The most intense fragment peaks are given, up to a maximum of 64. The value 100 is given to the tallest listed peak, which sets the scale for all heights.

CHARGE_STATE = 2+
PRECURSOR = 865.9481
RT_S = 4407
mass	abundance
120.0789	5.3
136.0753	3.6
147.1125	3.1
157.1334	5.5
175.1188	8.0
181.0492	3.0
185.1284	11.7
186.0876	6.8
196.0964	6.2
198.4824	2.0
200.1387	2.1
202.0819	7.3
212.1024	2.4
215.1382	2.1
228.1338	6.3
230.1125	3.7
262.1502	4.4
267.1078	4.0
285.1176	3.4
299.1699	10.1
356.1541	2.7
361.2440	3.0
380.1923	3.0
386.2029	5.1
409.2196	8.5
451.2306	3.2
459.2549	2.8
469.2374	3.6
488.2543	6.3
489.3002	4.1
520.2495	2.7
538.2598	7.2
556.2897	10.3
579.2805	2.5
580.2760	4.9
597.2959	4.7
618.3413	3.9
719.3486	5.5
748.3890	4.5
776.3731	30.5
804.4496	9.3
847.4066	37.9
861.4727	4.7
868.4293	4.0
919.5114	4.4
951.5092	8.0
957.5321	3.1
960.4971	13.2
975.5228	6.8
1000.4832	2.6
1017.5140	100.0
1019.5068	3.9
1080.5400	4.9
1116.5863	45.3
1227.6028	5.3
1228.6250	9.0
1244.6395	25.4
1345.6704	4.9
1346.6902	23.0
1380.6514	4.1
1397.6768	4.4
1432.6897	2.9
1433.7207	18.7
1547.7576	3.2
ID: LANSTQVGLAGYFFSR [99%]
Modified residues: none | Theoretical neutral mass: 1729.8788 Da | Error: +1.7 ppm | Explained intensity: 66% | Protein: Succinate-semialdehyde dehydrogenase (SMACR_00212, A0A8S9A7Z7) | Residues: 454-469 | Measured neutral mass: 1729.882 Da
Peak annotations:
imm. F	120.0789
imm. Y	136.0753
a2	157.1334
y1	175.1188
b2	185.1284
int AN	186.0876
int QV-CO	200.1387
int NS	202.0819
int TQ-H2O	212.1024
int QV	228.1338
int TQ	230.1125
y2	262.1502
b3	299.1699
b4	386.2029
y3	409.2196
b5-H2O	469.2374
y4	556.2897
b6-H2O	597.2959
y5	719.3486
y6	776.3731
y7	847.4066
y8	960.4971
y9-NH3	1000.4832
y9	1017.5140
y10	1116.5863
y11-NH3	1227.6028
y11	1244.6395

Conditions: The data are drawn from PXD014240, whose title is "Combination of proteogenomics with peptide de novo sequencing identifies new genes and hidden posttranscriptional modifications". The material is from Sordaria macrospora. Recorded for this sample: strain: R19027 (wild type); genotype: wild type; genome: PRJNA391581; material: mycelium; time: 7 days; medium: BMM liquid medium; method: trypsin digestion, pH 8. Enzyme: trypsin.